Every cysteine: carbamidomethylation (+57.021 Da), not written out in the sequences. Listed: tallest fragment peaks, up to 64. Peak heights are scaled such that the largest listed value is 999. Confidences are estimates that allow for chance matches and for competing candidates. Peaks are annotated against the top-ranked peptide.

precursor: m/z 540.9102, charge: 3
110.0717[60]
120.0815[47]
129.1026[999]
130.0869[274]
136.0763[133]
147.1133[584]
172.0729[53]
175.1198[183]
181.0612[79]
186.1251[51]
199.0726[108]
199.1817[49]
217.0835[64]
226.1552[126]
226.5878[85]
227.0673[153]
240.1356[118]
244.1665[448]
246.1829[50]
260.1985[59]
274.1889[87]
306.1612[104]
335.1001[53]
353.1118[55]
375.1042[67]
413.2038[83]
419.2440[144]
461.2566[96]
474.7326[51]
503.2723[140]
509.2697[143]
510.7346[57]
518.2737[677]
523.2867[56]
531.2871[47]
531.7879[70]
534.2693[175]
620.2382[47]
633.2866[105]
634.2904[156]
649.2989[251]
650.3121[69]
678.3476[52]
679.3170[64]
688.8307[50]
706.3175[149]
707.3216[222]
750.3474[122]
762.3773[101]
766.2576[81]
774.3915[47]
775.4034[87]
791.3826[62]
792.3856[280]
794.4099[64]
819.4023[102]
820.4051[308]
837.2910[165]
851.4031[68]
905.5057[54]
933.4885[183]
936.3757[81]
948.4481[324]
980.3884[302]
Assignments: y1 +R 175.1198; y2 +M 306.1612; y3 +L 419.2440; y4 +D 534.2693; y5 +D 649.2989; y6 +T 750.3474; y7 +T 851.4031; y8 +P 948.4481; y8(2+) 474.7326; y12(2+) 688.8307; b2-H2O 227.0673; a2 217.0835
Peptide matches:
- EDGNEKPTTDDLMR - 0.99
Modifications: none
Monoisotopic mass: 1619.7097 Da
Mass error: -0.6 ppm
Matched intensity: 18%
Bond coverage: 9 of 13
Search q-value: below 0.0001
Measured neutral mass: 1619.709 Da
Stretches of unproven order: E1-D2, G3-K6

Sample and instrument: Species sampled: Arabidopsis thaliana. Sample conditions: strain: Col-0; genotype: wild type; treatment: 15N metabolic labelling. Cleavage enzyme: trypsin. Recorded with HCD fragmentation (instrument: Orbitrap Exploris 240).